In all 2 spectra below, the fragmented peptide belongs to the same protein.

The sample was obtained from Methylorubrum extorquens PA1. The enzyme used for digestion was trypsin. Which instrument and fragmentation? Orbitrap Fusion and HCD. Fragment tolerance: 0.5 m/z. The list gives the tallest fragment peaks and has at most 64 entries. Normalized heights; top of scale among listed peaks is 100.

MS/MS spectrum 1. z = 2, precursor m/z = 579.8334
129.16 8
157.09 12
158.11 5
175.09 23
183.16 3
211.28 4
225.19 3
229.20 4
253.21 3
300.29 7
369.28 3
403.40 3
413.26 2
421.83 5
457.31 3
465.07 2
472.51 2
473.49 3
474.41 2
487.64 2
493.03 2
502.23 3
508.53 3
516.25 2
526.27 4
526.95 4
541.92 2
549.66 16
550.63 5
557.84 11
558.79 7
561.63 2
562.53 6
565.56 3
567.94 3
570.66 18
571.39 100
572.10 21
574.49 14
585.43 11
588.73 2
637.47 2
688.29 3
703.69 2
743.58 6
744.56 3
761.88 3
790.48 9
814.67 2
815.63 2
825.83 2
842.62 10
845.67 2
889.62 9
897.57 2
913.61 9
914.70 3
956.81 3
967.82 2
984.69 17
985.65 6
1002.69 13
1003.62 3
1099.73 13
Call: RLVSETGVAAR (99%)
Interpreted peaks: 129.16 = a1 | 175.09 = y1 | 229.20 = y2-NH3 | 253.21 = b2-NH3 | 300.29 = y3-NH3 | 369.28 = b3 | 473.49 = y5 | 574.49 = y6 | 585.43 = b5 | 743.58 = b7 | 744.56 = b7 iso1 | 790.48 = y8 | 842.62 = b8 | 889.62 = y9 | 913.61 = b9 | 914.70 = b9 iso1 | 984.69 = b10 | 1002.69 = y10 | 1003.62 = y10 iso1

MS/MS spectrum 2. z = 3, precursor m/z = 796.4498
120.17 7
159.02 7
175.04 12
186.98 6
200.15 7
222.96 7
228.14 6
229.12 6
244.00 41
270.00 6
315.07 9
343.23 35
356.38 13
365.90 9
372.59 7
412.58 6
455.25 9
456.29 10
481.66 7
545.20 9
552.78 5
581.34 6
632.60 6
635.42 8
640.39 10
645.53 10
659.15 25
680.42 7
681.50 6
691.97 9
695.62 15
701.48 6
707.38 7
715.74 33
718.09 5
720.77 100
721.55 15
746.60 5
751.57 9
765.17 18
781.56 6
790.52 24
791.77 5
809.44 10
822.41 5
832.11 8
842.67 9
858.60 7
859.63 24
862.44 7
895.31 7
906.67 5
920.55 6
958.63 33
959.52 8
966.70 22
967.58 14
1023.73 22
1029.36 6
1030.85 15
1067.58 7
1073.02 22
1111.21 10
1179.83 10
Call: IDVPLRDLGEAHLVLTDELIR (99%)
Interpreted peaks: 175.04 = y1 | 640.39 = y11(2+) | 645.53 = y5 | 659.15 = b12(2+) | 715.74 = b13(2+) | 720.77 = y19(3+) | 746.60 = y6 | 765.17 = b14(2+) | 809.44 = b7 | 842.67 = y7-NH3 | 859.63 = y7 | 920.55 = b17-H2O(2+) | 958.63 = y8 | 959.52 = y8 iso1 | 1030.85 = y18(2+) | 1179.83 = b11

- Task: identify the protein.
  Ribosome maturation factor RimP (rimP, A9W685).

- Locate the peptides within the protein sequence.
  RLVSETGVAAR (8-18), IDVPLRDLGEAHLVLTDELIR (154-174).

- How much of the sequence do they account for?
  Covered: 32 of 251 residues = 13%.